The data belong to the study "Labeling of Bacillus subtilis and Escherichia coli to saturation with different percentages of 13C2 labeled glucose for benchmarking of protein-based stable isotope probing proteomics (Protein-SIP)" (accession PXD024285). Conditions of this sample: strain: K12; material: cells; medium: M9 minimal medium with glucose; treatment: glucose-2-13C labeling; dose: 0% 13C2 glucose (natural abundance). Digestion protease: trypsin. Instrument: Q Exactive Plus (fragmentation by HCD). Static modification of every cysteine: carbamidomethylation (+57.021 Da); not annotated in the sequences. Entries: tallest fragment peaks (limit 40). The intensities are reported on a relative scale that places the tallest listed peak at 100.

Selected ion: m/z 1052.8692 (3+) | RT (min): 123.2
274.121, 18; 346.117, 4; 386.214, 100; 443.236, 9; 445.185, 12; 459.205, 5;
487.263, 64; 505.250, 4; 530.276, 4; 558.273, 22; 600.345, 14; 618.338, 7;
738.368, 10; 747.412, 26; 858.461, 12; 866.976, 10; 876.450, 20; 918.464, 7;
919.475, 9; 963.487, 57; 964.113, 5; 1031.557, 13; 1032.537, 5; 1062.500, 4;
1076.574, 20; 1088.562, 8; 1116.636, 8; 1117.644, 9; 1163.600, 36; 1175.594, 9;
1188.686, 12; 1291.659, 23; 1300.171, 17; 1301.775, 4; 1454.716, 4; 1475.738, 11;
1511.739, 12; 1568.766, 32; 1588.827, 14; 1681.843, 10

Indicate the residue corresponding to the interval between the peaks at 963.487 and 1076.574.
Taking the difference yields 113.087, in agreement with leucine or isoleucine (L/I), residue mass 113.084.

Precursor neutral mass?
By the relation M = (m/z − 1.00728) × 3, M is 3155.586 Da.

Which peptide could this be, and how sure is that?
LCANVPAQHAIQTALGGYQSISEFITPGGR [0.99]

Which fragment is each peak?
386.214,y4+
487.263,y5+
600.345,y6+
747.412,y7+
876.450,y8+
963.487,y9+
1076.574,y10+
1163.600,y11+
1291.659,y12+
1454.716,y13+
1511.739,y14+
1568.766,y15+
1681.843,y16+
1300.171,y25++
274.121,b2+
459.205,b4+
558.273,b5+
1062.500,b10+
1175.594,b11+
1475.738,b14+
738.368,b14++
1588.827,b15+
858.461,y8-H2O+
530.276,y10-NH3++
918.464,y18-H2O++
1088.562,b21-H2O++
346.117,internal CAN
445.185,internal CANV
505.250,internal PAQHA
618.338,internal PAQHAI

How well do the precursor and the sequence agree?
Theoretical m/z 1052.8680; mass error +1.1 ppm.